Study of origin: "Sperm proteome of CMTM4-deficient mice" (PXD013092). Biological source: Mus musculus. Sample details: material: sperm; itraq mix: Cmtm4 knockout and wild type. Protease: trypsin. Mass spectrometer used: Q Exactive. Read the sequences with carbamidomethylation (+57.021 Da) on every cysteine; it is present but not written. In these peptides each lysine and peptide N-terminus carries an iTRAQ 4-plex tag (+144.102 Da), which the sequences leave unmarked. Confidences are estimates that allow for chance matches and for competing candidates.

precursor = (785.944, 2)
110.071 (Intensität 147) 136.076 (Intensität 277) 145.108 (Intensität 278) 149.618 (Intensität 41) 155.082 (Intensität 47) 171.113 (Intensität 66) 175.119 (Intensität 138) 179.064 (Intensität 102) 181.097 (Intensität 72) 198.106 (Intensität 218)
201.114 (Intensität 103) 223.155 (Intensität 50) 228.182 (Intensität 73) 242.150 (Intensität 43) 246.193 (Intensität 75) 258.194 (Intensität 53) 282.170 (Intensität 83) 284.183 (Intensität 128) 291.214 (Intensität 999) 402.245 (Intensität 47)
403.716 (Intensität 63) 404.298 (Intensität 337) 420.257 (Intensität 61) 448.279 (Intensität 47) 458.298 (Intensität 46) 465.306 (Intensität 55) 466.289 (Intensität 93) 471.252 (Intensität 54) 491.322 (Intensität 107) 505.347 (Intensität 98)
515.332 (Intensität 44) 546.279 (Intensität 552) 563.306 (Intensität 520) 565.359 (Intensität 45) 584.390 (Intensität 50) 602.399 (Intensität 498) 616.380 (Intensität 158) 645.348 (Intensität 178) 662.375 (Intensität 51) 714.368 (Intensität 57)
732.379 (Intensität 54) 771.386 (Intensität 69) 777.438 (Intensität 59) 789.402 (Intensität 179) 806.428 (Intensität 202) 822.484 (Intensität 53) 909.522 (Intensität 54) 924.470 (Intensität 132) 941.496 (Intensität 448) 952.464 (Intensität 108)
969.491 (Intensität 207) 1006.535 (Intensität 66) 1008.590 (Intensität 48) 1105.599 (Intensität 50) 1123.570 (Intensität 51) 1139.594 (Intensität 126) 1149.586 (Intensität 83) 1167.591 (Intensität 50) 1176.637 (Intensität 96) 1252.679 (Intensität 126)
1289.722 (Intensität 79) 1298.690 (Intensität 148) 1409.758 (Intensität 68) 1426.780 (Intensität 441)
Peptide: RFDVSGYPTLK (firm)
Modifications: only the fixed ones | Share of listed intensity explained: 63% | Cleavages seen: 9 of 10 | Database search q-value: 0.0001 | Protein match: Protein disulfide-isomerase A4 (Pdia4, P08003) | Taxon: Mus musculus
Peaks accounted for:
- immonium Y, 136.076
- intact tag, 145.108
- y1+, 291.214
- b6++, 403.716
- y2+, 404.298
- b2+, 448.279
- y3+, 505.347
- b3-NH3+, 546.279
- b3+, 563.306
- y4-H2O+, 584.390
- y4+, 602.399
- b4-NH3+, 645.348
- b4+, 662.375
- b5-NH3+, 732.379
- parent-NH3++, 777.438
- b6-NH3+, 789.402
- b6+, 806.428
- y6+, 822.484
- y7+, 909.522
- a7+, 941.496
- b7-NH3+, 952.464
- b7+, 969.491
- y8+, 1008.590
- y9-H2O+, 1105.599
- a9+, 1139.594
- b9-H2O+, 1149.586
- b9+, 1167.591
- y10-H2O+, 1252.679